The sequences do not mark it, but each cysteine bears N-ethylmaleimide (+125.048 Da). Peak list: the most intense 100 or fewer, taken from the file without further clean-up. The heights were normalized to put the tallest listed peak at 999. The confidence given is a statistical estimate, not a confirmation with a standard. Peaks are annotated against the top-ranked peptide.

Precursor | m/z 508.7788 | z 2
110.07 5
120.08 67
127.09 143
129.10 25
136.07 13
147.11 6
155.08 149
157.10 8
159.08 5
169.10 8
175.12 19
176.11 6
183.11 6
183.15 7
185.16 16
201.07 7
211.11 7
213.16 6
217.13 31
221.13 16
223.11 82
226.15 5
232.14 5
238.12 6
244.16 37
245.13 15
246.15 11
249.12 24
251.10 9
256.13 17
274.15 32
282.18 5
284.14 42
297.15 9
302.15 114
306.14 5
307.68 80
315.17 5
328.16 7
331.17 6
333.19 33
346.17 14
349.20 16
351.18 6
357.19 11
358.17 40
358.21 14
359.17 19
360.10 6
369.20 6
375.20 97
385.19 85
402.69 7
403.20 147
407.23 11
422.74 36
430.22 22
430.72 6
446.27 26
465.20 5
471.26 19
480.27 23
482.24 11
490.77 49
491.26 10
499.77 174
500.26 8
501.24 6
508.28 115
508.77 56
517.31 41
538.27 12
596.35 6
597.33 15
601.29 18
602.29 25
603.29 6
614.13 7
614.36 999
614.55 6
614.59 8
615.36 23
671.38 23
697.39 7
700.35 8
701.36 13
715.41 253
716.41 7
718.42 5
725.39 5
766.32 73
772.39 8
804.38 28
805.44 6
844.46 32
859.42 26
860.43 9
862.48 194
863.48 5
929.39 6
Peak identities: 120.08 = F immonium; 127.09 = a2+; 155.08 = b2+; 159.08 = SA internal; 169.10 = PA internal; 175.12 = y1+; 217.13 = PF-CO internal; 221.13 = FT-CO internal; 245.13 = PF internal; 246.15 = y2+; 249.12 = FT internal; 274.15 = a3+; 282.18 = PAI internal; 284.14 = b3-H2O+; 302.15 = b3+; 307.68 = y6++; 328.16 = PFT-H2O internal; 333.19 = y3+; 346.17 = PFT internal; 349.20 = y7-H2O++; 375.20 = a4+; 385.19 = b4-H2O+; 403.20 = b4+; 422.74 = y8-H2O++; 446.27 = y4+; 471.26 = y9-H2O++; 480.27 = y9++; 482.24 = b5-H2O+; 499.77 = prec-H2O++; 500.26 = prec-NH3++; 517.31 = y5+; 596.35 = y6-H2O+; 597.33 = y6-NH3+; 614.36 = y6+; 615.36 = y6+ isotope; 697.39 = y7-H2O+; 715.41 = y7+; 716.41 = y7+ isotope; 844.46 = y8-H2O+; 862.48 = y8+; 863.48 = y8+ isotope
Assignment: GPFTPAISAR (prob. 99%)
Chemical formula: C46H73N13O13
Theoretical neutral mass: 1015.5451 Da
Cleavages seen: 9 of 9
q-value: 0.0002
Protein: Nucleotide-sugar transporter-domain containing protein (AAT19DRAFT_15507, A0A2T0A7G2)
Position in protein: 388-397
Organism: Rhodotorula toruloides
Order taken from the database: none

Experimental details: The study's record names Yarrowia lipolytica and Rhodotorula toruloides. Conditions of this sample: strain: IFO0880; material: cells; method: label-free data-dependent acquisition, Orbitrap Fusion Lumos. Enzymatic digestion was performed using trypsin. Spectra were acquired by HCD fragmentation.